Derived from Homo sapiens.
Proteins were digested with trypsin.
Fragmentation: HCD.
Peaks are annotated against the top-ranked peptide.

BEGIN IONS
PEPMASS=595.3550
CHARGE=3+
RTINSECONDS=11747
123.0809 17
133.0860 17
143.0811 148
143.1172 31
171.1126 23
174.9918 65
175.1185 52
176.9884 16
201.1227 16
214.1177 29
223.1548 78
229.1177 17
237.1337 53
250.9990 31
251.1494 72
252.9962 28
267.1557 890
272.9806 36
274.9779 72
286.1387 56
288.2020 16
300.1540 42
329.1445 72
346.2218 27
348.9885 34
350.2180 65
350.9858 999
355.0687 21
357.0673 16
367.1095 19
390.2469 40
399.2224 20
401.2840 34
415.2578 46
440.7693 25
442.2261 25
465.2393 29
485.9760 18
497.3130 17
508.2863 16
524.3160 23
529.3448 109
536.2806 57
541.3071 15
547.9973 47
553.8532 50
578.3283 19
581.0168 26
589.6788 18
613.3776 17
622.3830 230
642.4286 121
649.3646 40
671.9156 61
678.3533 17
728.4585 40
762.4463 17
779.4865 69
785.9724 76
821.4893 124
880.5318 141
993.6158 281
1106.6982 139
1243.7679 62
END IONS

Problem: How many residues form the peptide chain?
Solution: A total of 15 residues.

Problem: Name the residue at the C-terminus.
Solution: R (arginine).

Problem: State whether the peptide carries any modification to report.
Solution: Yes, it is modified: carbamylation on the N-terminus.

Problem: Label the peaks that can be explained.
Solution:
y8	993.6158
y10++	622.3830
b1	143.0811
y7	880.5318
y9	1106.6982
y14++	821.4893
y5	642.4286
y4	529.3448
y13++	785.9724
b3	329.1445
y6	779.4865
internal LVH	350.2180
y10	1243.7679
y11++	671.9156
y1	175.1185
y9++	553.8532
y14+++	547.9973
internal ADL	300.1540
y12++	728.4585
y6++	390.2469
y3	401.2840
b2	214.1177
b4	442.2261
y7++	440.7693
y13+++	524.3160
internal ADLV	399.2224
precursor-NH3+++	589.6788
y12+++	485.9760
y8++	497.3130
y10-H2O++	613.3776
b6	678.3533
y2	288.2020

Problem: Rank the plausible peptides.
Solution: [Carbamyl]-VADLVHILTHLQLLR - 0.99